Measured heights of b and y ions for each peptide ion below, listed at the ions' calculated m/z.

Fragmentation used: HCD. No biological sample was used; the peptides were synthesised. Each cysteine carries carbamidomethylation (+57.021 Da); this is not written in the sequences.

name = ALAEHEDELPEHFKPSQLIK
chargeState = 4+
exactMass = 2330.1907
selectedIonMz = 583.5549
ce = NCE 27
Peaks
147.113 [3] (y1)
185.128 [13] (b2)
256.166 [1] (b3)
260.197 [1] (y2)
343.216 [1] (y6(2+))
366.554 [1] (y9(3+))
441.919 [7] (y11(3+))
448.193 [2] (b8(2+))
479.614 [1] (y12(3+))
480.797 [1] (y8(2+))
504.735 [1] (b9(2+))
522.267 [1] (b5)
549.327 [4] (y9(2+))
613.848 [1] (y10(2+))
649.671 [13] (y16(3+))
651.310 [1] (b6)
662.375 [19] (y11(2+))
685.424 [3] (y6)
691.341 [1] (b18(3+))
692.685 [5] (y17(3+))
716.364 [100] (y18(3+))
718.917 [2] (y12(2+))
754.058 [18] (y19(3+))
766.337 [1] (b7)
783.438 [2] (y13(2+))
813.519 [1] (y7)
840.951 [3] (y14(2+))
895.379 [6] (b8)
905.473 [3] (y15(2+))
960.588 [1] (y8)
1008.463 [1] (b9)

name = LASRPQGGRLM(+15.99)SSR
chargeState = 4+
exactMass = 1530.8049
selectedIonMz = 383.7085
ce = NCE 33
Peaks
175.119 [20] (y1)
185.128 [6] (b2)
262.151 [4] (y2)
305.155 [1] (y5(2+))
327.190 [1] (b6(2+))
349.183 [9] (y3)
368.857 [4] (y10(3+))
383.205 [5] (y6(2+))
420.891 [2] (y11(3+))
424.228 [3] (b12(3+))
440.227 [7] (y8(2+))
449.902 [51] (y12(3+))
473.581 [100] (y13(3+))
496.218 [4] (y4)
504.256 [4] (y9(2+))
552.783 [22] (y10(2+))
609.302 [4] (y5)
653.373 [1] (b6)

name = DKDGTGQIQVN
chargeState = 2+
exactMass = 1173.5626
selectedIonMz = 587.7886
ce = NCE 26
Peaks
133.061 [89] (y1)
232.129 [70] (y2)
244.129 [10] (b2)
351.656 [5] (b7(2+))
359.156 [6] (b3)
360.188 [19] (y3)
408.198 [14] (b8(2+))
416.178 [3] (b4)
472.228 [35] (b9(2+))
473.272 [6] (y4)
517.225 [8] (b5)
521.762 [22] (b10(2+))
574.247 [4] (b6)
601.330 [1] (y5)
658.352 [3] (y6)
702.305 [45] (b7)
815.389 [48] (b8)
931.448 [4] (y9)
943.448 [100] (b9)
1042.516 [52] (b10)

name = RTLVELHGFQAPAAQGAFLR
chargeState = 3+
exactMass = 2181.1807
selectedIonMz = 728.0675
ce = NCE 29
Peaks
175.119 [8] (y1)
288.203 [2] (y2)
425.251 [23] (b7(2+))
453.761 [38] (b8(2+))
465.761 [23] (y9(2+))
470.309 [2] (b4)
501.280 [6] (y10(2+))
527.296 [26] (b9(2+))
563.330 [6] (y5)
591.325 [84] (b10(2+))
599.351 [15] (b5)
626.844 [67] (b11(2+))
675.370 [5] (b12(2+))
691.389 [11] (y6)
710.888 [7] (b13(2+))
712.435 [27] (b6)
735.884 [6] (y14(2+))
746.407 [4] (b14(2+))
762.426 [11] (y7)
792.426 [5] (y15(2+))
810.436 [5] (b15(2+))
833.463 [10] (y8)
849.494 [11] (b7)
856.947 [3] (y16(2+))
906.481 [6] (y17(2+))
930.516 [100] (y9)
1001.553 [31] (y10)
1053.584 [4] (b9)
1129.611 [13] (y11)
1181.643 [4] (b10)
1252.680 [9] (b11)
1276.680 [5] (y12)
1333.701 [12] (y13)

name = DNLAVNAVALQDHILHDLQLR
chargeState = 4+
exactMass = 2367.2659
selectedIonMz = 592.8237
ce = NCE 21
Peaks
230.077 [51] (b2)
343.161 [24] (b3)
391.219 [1] (y6(2+))
414.198 [12] (b4)
500.948 [1] (y12(3+))
504.303 [1] (y8(2+))
513.267 [4] (b5)
524.627 [3] (y13(3+))
529.346 [1] (y4)
557.649 [5] (y14(3+))
572.833 [1] (y9(2+))
581.328 [7] (y15(3+))
619.343 [45] (y16(3+))
627.310 [1] (b6)
630.346 [2] (y10(2+))
644.373 [1] (y5)
652.366 [92] (y17(3+))
676.045 [100] (y18(3+))
694.364 [5] (b19(3+))
694.376 [5] (y11(2+))
698.347 [2] (b7)
713.739 [42] (y19(3+))
750.918 [8] (y12(2+))
751.754 [1] (y20(3+))
781.432 [1] (y6)
786.436 [22] (y13(2+))
835.970 [12] (y14(2+))
871.489 [7] (y15(2+))
928.510 [10] (y16(2+))
978.045 [2] (y17(2+))

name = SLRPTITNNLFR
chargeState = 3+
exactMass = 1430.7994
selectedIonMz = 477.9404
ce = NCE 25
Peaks
175.119 [25] (y1)
201.123 [6] (b2)
218.139 [1] (y3(2+))
278.166 [8] (b5(2+))
322.187 [57] (y2)
332.182 [5] (y5(2+))
334.708 [4] (b6(2+))
357.224 [12] (b3)
382.706 [19] (y6(2+))
385.232 [33] (b7(2+))
435.271 [45] (y3)
442.253 [7] (b8(2+))
499.275 [14] (b9(2+))
549.314 [77] (y4)
555.325 [90] (b5)
555.817 [6] (b10(2+))
616.349 [32] (y10(2+))
663.357 [79] (y5)
668.409 [100] (b6)
764.405 [54] (y6)
769.457 [21] (b7)
883.500 [12] (b8)
997.543 [9] (b9)

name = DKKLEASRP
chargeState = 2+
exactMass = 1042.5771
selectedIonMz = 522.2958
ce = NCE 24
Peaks
116.071 [17] (y1)
244.129 [24] (b2)
400.735 [27] (y7(2+))
430.241 [16] (y4)
464.782 [100] (y8(2+))
485.308 [17] (b4)
559.283 [34] (y5)
672.367 [41] (y6)
800.462 [29] (y7)

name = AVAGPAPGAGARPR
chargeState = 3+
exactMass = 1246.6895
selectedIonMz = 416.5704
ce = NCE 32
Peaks
171.113 [30] (b2)
175.119 [2] (y1)
242.150 [3] (b3)
272.172 [5] (y2)
278.669 [1] (y5(2+))
299.171 [1] (b4)
314.188 [1] (y6(2+))
342.699 [2] (y7(2+))
391.225 [100] (y8(2+))
396.224 [1] (b5)
426.744 [16] (y9(2+))
428.273 [1] (y3)
467.261 [1] (b6)
475.270 [27] (y10(2+))
499.310 [1] (y4)
503.781 [43] (y11(2+))
539.299 [88] (y12(2+))
556.331 [3] (y5)
588.833 [1] (y13(2+))
627.369 [2] (y6)
684.390 [5] (y7)
781.443 [23] (y8)
852.480 [3] (y9)
949.533 [1] (y10)

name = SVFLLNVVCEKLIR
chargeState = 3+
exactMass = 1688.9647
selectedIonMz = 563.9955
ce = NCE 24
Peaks
175.119 [1] (y1)
187.108 [16] (b2)
288.203 [1] (y2)
334.176 [9] (b3)
401.287 [1] (y3)
409.731 [2] (y6(2+))
447.260 [3] (b4)
459.266 [4] (y7(2+))
508.800 [3] (y8(2+))
529.382 [1] (y4)
560.344 [1] (b5)
565.821 [18] (y9(2+))
622.363 [43] (y10(2+))
658.425 [1] (y5)
678.905 [27] (y11(2+))
752.439 [100] (y12(2+))
801.974 [1] (y13(2+))
818.455 [2] (y6)
917.524 [4] (y7)
1016.592 [1] (y8)
1130.635 [1] (y9)
1243.719 [1] (y10)

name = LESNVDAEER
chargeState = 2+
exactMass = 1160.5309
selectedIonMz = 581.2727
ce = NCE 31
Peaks
175.119 [11] (y1)
243.134 [53] (b2)
304.162 [12] (y2)
330.166 [4] (b3)
433.204 [9] (y3)
444.209 [4] (b4)
460.209 [3] (y8(2+))
504.241 [21] (y4)
543.277 [5] (b5)
619.268 [62] (y5)
718.337 [23] (y6)
832.380 [18] (y7)
919.412 [100] (y8)
1048.454 [13] (y9)

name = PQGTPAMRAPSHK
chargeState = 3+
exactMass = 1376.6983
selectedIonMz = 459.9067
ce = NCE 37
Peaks
147.113 [62] (y1)
226.119 [76] (b2)
283.140 [21] (b3)
284.172 [31] (y2)
371.204 [9] (y3)
384.188 [15] (b4)
413.721 [4] (y7(2+))
449.240 [4] (y8(2+))
455.732 [4] (b9(2+))
468.257 [21] (y4)
481.241 [8] (b5)
497.766 [87] (y9(2+))
504.258 [5] (b10(2+))
539.294 [22] (y5)
547.774 [5] (b11(2+))
548.290 [12] (y10(2+))
576.801 [23] (y11(2+))
616.304 [2] (b12(2+))
640.830 [9] (y12(2+))
695.395 [10] (y6)
826.435 [20] (y7)
839.419 [3] (b8)
897.472 [22] (y8)
910.456 [4] (b9)
994.525 [100] (y9)
1094.541 [3] (b11)
1095.573 [10] (y10)
1152.594 [14] (y11)

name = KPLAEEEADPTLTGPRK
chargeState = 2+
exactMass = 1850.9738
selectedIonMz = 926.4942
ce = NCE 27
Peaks
226.155 [6] (b2)
339.239 [7] (b3)
410.276 [10] (b4)
457.288 [7] (y4)
539.319 [6] (b5)
668.361 [6] (b6)
797.404 [12] (b7)
813.920 [8] (y15(2+))
853.441 [14] (b16(2+))
862.447 [79] (y16(2+))
868.441 [6] (b8)
869.520 [100] (y8)
983.468 [67] (b9)
1055.584 [9] (y10)
1184.627 [6] (y11)
1313.670 [12] (y12)
1442.712 [9] (y13)
1513.749 [9] (y14)
1626.833 [7] (y15)